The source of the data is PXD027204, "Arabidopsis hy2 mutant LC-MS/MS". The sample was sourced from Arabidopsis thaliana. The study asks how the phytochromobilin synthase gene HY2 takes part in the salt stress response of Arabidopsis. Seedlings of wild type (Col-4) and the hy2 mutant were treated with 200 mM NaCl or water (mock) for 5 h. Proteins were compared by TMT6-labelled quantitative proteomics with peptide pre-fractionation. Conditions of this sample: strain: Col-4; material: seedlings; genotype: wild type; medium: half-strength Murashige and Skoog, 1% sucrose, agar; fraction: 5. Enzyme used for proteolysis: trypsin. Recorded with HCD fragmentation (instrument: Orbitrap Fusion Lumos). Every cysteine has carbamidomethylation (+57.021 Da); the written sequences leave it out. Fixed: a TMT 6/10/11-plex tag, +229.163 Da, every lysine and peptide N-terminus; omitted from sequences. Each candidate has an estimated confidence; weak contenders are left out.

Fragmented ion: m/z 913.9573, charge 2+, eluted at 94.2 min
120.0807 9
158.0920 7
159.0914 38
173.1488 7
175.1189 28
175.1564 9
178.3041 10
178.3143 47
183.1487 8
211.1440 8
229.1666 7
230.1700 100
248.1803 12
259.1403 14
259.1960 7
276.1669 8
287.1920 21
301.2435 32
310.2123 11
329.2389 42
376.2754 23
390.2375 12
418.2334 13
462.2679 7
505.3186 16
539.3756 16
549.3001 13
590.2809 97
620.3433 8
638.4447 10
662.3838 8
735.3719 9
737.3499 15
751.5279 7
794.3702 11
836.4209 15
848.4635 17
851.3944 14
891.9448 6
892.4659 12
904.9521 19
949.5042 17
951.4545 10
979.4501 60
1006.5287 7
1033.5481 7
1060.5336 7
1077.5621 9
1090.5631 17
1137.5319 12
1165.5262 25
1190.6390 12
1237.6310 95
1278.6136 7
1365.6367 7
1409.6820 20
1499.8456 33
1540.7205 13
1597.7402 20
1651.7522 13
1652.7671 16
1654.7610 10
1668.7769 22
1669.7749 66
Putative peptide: GMGDFGGQWLSSVTR (secure)
Formula: C77[13C]4H124N21[15N]O24S
Theoretical neutral mass: 1825.8984 Da
Precursor error: +0.9 ppm
Backbone bonds with an ion: 12 of 14
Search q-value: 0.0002
Fragment assignments:
120.0807 9 immonium F
158.0920 7 y1-17
159.0914 38 immonium W
173.1488 7 ?
175.1189 28 y1
175.1564 9 ?
178.3041 10 ?
178.3143 47 ?
183.1487 8 ?
211.1440 8 ?
229.1666 7 ?
230.1700 100 intact tag
248.1803 12 ?
259.1403 14 y2-17
259.1960 7 a1
276.1669 8 y2
287.1920 21 b1
301.2435 32 ?
310.2123 11 ?
329.2389 42 ?
376.2754 23 ?
390.2375 12 a2
418.2334 13 b2
462.2679 7 y4
505.3186 16 ?
539.3756 16 ?
549.3001 13 y5
590.2809 97 b4
620.3433 8 ?
638.4447 10 ?
662.3838 8 y6
735.3719 9 ?
737.3499 15 b5
751.5279 7 ?
794.3702 11 b6
836.4209 15 ?
848.4635 17 y7
851.3944 14 b7
891.9448 6 ?
892.4659 12 ?
904.9521 19 prec-18^2+
949.5042 17 ?
951.4545 10 a8
979.4501 60 b8
1006.5287 7 ?
1033.5481 7 y9
1060.5336 7 ?
1077.5621 9 ?
1090.5631 17 y10
1137.5319 12 a9
1165.5262 25 b9
1190.6390 12 ?
1237.6310 95 y11
1278.6136 7 b10
1365.6367 7 b11
1409.6820 20 y13
1499.8456 33 ?
1540.7205 13 y14
1597.7402 20 ?
1651.7522 13 ?
1652.7671 16 ?
1654.7610 10 ?
1668.7769 22 ?
1669.7749 66 ?
Likely also present: VPLVIQLTDDEK (2+, m/z 914.55): 376.28: y1, 505.32: y2, 539.38: b3, 620.34: y3, 638.44: b4, 735.37: y4, 751.53: b5, 836.42: y5, 949.50: y6, 1077.56: y7, 1499.85: y11